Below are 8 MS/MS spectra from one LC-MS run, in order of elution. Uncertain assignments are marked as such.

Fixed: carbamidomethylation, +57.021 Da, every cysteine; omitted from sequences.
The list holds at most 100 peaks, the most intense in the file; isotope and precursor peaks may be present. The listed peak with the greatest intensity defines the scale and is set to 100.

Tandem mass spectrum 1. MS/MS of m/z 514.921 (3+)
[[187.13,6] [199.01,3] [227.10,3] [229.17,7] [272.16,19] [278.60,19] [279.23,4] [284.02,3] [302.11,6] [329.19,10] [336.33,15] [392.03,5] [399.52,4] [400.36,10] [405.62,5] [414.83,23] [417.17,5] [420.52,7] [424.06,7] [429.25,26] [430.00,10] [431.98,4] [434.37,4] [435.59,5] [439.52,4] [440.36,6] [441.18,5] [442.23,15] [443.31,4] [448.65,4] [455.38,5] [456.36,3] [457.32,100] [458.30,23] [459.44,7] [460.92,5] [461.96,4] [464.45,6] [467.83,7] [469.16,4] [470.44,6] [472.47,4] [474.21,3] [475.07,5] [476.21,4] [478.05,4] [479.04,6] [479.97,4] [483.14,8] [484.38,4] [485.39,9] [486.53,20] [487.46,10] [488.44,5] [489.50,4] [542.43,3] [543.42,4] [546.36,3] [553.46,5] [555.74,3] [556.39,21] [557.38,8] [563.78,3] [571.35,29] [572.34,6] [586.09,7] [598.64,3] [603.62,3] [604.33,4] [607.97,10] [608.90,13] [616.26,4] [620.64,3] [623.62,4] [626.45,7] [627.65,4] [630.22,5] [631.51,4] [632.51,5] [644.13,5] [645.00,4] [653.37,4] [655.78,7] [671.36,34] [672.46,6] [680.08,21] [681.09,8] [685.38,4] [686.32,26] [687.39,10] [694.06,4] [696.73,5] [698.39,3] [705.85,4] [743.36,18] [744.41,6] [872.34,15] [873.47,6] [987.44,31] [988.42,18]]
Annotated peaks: 272.16 [y2], 400.36 [y3], 457.32 [y4], 556.39 [y5], 671.36 [y6], 336.33 [y6²⁺], 429.25 [y8²⁺], 607.97 [y11²⁺], 329.19 [b3], 442.23 [b4], 571.35 [b5], 686.32 [b6], 743.36 [b7], 872.34 [b8], 987.44 [b9], 653.37 [y6-H2O], 485.39 [b9-H2O²⁺], 443.31 [b4 isotope], 458.30 [y4 isotope], 557.38 [y5 isotope], 672.46 [y6 isotope], 687.39 [b6 isotope], 744.41 [b7 isotope], 873.47 [b8 isotope], 988.42 [b9 isotope]
Call: RGDIEDGEDVGKPR
Probability: 0.99
Mods: none
Measured neutral mass: 1541.741 Da
Cleavage: one end was not made by the enzyme

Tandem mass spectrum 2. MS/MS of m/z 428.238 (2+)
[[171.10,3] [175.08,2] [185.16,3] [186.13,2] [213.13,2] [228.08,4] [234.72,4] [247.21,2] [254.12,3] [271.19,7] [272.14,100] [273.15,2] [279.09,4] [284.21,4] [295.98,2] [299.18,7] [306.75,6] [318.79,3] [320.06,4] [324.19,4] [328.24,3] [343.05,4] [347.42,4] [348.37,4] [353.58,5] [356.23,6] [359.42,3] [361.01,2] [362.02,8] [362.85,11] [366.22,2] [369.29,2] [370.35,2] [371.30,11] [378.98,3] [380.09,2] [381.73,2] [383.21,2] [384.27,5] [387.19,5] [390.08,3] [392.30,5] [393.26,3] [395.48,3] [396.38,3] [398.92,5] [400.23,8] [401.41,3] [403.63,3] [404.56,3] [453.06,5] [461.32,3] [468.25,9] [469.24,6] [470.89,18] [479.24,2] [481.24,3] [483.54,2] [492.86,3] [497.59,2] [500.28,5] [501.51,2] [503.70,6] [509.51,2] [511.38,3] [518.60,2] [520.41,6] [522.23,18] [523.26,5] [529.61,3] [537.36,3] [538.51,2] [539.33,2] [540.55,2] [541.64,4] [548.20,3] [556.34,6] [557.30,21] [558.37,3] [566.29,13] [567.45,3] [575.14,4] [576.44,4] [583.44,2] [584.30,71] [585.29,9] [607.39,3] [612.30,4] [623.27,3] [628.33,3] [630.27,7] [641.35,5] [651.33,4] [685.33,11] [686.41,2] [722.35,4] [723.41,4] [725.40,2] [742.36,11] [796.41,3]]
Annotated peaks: 175.08 [y1], 272.14 [y2], 387.19 [y3], 500.28 [y4], 557.30 [y5], 628.33 [y6], 685.33 [y7], 742.36 [y8], 171.10 [b2], 228.08 [b3], 299.18 [b4], 356.23 [b5], 584.30 [b7], 362.85 [y8-H2O²⁺], 566.29 [b7-H2O], 558.37 [y5 isotope], 567.45 [b7-H2O isotope], 585.29 [b7 isotope], 686.41 [y7 isotope]
Call: IGGAGLDPR
Probability: 0.99
Mods: none
Measured neutral mass: 854.461 Da
Cleavage: one end was not made by the enzyme

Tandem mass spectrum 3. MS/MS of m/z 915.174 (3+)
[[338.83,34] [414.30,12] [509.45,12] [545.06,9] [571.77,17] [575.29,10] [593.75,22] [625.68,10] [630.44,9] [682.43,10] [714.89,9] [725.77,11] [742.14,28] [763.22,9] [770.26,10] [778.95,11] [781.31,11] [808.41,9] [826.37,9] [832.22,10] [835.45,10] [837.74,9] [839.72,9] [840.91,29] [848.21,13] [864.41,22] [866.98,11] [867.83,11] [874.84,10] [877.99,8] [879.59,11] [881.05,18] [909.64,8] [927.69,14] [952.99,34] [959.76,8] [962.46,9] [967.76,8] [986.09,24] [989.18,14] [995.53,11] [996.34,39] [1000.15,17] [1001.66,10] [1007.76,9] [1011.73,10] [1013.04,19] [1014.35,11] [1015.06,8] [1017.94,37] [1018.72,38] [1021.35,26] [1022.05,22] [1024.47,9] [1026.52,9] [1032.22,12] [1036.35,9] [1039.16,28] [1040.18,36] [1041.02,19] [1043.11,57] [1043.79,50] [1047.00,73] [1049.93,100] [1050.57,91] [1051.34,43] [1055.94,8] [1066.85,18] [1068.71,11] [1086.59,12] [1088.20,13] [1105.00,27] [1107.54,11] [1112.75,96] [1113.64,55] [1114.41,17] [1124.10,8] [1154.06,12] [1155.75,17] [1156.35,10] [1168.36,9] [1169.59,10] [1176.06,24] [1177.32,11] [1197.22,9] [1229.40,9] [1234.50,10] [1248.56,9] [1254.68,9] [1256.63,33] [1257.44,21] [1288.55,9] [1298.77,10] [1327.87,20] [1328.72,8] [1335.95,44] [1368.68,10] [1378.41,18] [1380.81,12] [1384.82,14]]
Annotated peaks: no ion series assigned
Call: no confident match
Measured neutral mass: 2742.500 Da

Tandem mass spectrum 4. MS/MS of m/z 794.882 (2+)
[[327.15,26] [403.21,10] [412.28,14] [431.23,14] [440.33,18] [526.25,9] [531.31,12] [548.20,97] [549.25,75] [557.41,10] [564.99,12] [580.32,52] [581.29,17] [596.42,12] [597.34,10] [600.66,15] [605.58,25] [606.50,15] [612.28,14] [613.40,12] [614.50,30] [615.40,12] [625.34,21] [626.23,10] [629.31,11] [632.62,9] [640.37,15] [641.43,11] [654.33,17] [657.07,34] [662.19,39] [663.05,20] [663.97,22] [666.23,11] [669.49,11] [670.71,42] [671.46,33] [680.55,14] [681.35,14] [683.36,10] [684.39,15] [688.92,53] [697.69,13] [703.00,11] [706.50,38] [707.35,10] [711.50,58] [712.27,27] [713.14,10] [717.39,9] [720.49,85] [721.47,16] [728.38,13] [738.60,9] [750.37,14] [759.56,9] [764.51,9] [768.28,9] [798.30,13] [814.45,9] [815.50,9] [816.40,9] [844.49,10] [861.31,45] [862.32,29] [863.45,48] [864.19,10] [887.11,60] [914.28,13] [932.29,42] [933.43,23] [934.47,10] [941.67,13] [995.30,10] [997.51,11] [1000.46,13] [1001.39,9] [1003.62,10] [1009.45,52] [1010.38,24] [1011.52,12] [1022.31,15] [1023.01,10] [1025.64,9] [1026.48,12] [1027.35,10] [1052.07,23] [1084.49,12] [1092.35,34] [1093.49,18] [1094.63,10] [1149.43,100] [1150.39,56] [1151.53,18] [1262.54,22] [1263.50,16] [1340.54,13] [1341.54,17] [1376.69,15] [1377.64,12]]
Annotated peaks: 580.32 [y5], 717.39 [y6], 861.31 [y8], 431.23 [y8²⁺], 932.29 [y9], 1092.35 [y10], 1149.43 [y11], 1262.54 [y12], 1376.69 [y13], 688.92 [y13²⁺], 327.15 [b3], 440.33 [b4], 728.38 [b7], 1009.45 [b10], 1340.54 [b13], 720.49 [b14²⁺], 798.30 [b8-NH3], 412.28 [a4], 629.31 [a6], 581.29 [y5 isotope], 862.32 [y8 isotope], 933.43 [y9 isotope], 1010.38 [b10 isotope], 1093.49 [y10 isotope], 1150.39 [y11 isotope], 1263.50 [y12 isotope], 1377.64 [y13 isotope]
Call: LVNLGCASGHPSFVM
Probability: 0.99
Mods: only the fixed ones
Measured neutral mass: 1587.749 Da
Cleavage: one end was not made by the enzyme

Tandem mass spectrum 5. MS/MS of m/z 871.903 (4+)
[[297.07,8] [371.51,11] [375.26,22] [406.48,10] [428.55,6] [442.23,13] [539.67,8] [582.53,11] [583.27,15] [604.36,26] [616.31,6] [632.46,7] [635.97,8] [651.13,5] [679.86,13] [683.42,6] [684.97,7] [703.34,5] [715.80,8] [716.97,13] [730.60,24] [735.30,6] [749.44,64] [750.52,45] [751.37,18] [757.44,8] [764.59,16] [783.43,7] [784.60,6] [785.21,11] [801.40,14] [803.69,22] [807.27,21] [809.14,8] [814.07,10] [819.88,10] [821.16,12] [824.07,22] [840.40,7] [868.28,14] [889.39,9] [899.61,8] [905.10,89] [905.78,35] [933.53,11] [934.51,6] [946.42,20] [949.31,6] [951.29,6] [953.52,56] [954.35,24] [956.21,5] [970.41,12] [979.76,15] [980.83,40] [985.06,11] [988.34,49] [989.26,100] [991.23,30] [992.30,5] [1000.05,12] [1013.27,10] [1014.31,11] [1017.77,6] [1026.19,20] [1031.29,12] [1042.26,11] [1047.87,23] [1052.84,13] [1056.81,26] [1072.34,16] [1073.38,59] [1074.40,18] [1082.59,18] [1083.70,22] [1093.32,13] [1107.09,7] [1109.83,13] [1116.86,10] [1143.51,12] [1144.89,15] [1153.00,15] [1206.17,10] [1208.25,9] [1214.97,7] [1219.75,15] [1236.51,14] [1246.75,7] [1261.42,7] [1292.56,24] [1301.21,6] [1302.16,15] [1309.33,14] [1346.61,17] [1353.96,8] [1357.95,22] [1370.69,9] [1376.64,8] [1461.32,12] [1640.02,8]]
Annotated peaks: 716.97 [y14²⁺], 868.28 [y17²⁺], 1109.83 [y20²⁺], 1461.32 [y26²⁺], 1072.34 [y28³⁺], 749.44 [b19³⁺], 1236.51 [b21²⁺], 953.52 [b16-H2O²⁺]
Call: LVGHRDIVTDCCWHSSQGHLLASSSM(+15.99)DGDAR picked at isotope +1
Probability: 0.55
Competing matches: something unlisted (prob. 0.45)
Measured neutral mass: 3483.583 Da (M+1 peak)

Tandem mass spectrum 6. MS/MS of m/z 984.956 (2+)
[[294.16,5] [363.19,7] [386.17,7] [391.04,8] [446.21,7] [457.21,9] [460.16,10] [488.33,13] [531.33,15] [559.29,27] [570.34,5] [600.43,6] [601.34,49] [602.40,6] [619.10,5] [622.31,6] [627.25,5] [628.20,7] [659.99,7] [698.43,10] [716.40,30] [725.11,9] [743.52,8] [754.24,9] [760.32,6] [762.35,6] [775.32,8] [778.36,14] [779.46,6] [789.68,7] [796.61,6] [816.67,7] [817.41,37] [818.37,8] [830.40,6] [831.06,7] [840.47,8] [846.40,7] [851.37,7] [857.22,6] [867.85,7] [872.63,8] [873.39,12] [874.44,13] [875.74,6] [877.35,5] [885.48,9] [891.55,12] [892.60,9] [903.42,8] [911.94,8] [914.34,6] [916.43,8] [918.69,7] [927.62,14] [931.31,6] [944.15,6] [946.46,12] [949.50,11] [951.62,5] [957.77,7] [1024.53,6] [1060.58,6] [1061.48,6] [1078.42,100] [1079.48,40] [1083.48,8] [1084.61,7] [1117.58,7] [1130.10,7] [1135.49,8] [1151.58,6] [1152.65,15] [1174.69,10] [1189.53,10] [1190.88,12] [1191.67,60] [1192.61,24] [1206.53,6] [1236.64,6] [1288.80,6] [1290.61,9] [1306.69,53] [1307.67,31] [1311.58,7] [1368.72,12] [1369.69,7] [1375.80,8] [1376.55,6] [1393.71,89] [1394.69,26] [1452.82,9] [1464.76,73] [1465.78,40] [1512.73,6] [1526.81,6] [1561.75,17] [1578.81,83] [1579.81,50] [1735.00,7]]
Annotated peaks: 294.16 [y2], 457.21 [y3], 601.34 [y5], 716.40 [y6], 817.41 [y7], 1078.42 [y9], 1191.67 [y10], 1306.69 [y11], 1393.71 [y12], 1464.76 [y13], 1578.81 [y14], 1735.00 [y16], 778.36 [b8], 891.55 [b9], 1152.65 [b11], 1368.72 [b13], 1512.73 [b15], 698.43 [y6-H2O], 946.46 [y8-H2O], 1060.58 [y9-H2O], 1174.69 [y10-NH3], 1561.75 [y14-NH3], 488.33 [b5-NH3], 559.29 [b6-NH3], 760.32 [b8-H2O], 873.39 [b9-H2O], 874.44 [b9-NH3], 1135.49 [b11-NH3], 1236.64 [b12-NH3], 363.19 [a4], 602.40 [y5 isotope], 779.46 [b8 isotope], 818.37 [y7 isotope], 892.60 [b9 isotope], 1079.48 [y9 isotope], 1192.61 [y10 isotope], 1307.67 [y11 isotope], 1369.69 [b13 isotope], 1394.69 [y12 isotope], 1465.78 [y13 isotope], 1579.81 [y14 isotope]
Call: YAGVNASDLNFTN(+0.98)GSYFK
Probability: 0.99
Mods: deamidation on N13
Measured neutral mass: 1967.897 Da

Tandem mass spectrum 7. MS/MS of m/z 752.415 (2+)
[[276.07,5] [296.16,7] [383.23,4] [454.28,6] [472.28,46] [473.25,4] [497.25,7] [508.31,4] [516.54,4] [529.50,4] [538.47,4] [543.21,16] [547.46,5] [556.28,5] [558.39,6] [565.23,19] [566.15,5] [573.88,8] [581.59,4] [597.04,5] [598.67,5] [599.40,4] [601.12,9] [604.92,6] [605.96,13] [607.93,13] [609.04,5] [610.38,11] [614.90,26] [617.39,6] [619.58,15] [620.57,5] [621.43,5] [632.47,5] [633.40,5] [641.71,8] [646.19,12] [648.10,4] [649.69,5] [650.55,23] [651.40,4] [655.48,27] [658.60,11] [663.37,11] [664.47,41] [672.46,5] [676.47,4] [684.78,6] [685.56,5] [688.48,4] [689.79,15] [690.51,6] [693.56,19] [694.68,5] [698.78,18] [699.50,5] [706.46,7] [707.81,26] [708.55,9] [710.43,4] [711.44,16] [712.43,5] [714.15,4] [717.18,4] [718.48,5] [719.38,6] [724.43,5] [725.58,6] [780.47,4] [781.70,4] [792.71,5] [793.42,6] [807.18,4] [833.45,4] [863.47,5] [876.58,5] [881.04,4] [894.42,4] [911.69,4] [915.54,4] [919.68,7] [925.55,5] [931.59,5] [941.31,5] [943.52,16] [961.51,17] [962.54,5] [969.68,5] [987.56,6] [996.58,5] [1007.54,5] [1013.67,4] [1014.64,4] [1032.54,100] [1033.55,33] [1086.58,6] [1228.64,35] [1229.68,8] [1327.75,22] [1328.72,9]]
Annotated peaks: 276.07 [y3], 472.28 [y5], 543.21 [y6], 706.46 [y7], 793.42 [y8], 894.42 [y9], 1007.54 [y10], 497.25 [b4], 610.38 [b5], 711.44 [b6], 961.51 [b8], 1032.54 [b9], 1228.64 [b11], 614.90 [b11²⁺], 1327.75 [b12], 664.47 [b12²⁺], 454.28 [y5-H2O], 780.47 [b7-H2O], 943.52 [b8-H2O], 1014.64 [b9-H2O], 473.25 [y5 isotope], 712.43 [b6 isotope], 962.54 [b8 isotope], 1033.55 [b9 isotope], 1229.68 [b11 isotope], 1328.72 [b12 isotope]
Call: IHFVLTSYAPVVSA
Probability: 0.99
Mods: none
Measured neutral mass: 1502.815 Da
Cleavage: one end was not made by the enzyme

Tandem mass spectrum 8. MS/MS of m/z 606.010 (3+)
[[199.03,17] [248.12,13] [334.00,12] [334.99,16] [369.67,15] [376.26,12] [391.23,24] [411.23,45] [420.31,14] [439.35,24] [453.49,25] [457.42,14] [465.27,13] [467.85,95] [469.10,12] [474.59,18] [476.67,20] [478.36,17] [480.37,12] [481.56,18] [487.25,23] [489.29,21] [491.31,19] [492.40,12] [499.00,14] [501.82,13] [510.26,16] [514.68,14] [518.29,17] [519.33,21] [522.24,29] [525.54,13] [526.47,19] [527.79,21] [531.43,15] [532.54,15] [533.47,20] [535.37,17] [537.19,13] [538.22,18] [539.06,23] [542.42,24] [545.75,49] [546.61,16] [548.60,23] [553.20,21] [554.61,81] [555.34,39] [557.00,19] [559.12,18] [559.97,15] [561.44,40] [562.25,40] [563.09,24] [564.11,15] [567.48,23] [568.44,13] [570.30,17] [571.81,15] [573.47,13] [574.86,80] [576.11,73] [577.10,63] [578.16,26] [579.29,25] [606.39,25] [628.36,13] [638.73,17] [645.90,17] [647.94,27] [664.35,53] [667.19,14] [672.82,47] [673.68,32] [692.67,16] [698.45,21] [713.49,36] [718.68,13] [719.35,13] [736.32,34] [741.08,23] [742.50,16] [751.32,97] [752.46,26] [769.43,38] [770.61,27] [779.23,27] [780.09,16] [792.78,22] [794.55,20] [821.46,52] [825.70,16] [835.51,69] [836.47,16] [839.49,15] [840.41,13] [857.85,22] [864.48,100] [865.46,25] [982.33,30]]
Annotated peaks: 391.23 [y3], 522.24 [y4], 664.35 [y6], 751.32 [y7], 864.48 [y8], 489.29 [y9²⁺], 369.67 [b7²⁺], 839.49 [b8], 420.31 [b8²⁺], 533.47 [b10²⁺], 647.94 [b13²⁺], 713.49 [b14²⁺], 835.51 [b16²⁺], 411.23 [b8-H2O²⁺], 752.46 [y7 isotope], 865.46 [y8 isotope]
Call: N(+0.98)KVNPIATILSAAMMLK
Probability: 0.50
Competing matches: NKVN(+0.98)PIATILSAAMMLK (prob. 0.45)
Too few site-determining ions to place the modification firmly.
Measured neutral mass: 1815.008 Da

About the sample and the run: The study characterises the protein composition of extracellular polymeric substances (EPS) with extracellular vesicles secreted by promastigotes of the honeybee trypanosomatid parasite Lotmaria passim. EPS from late-log cultures was collected by ultracentrifugation and profiled by LC-MS/MS, and the protein list was compared with published vesicle proteomes of other trypanosomatids. Sample details: organism: Lotmaria passim; material: extracellular polymeric substances with extracellular vesicles from promastigotes; time: late-log phase; extract: 100,000 x g ultracentrifugation pellet, in-gel trypsin digest. The digestion used trypsin. Note that the data were acquired on LTQ Orbitrap Velos with CID fragmentation. Expect fragment mass errors of up to 0.5 m/z.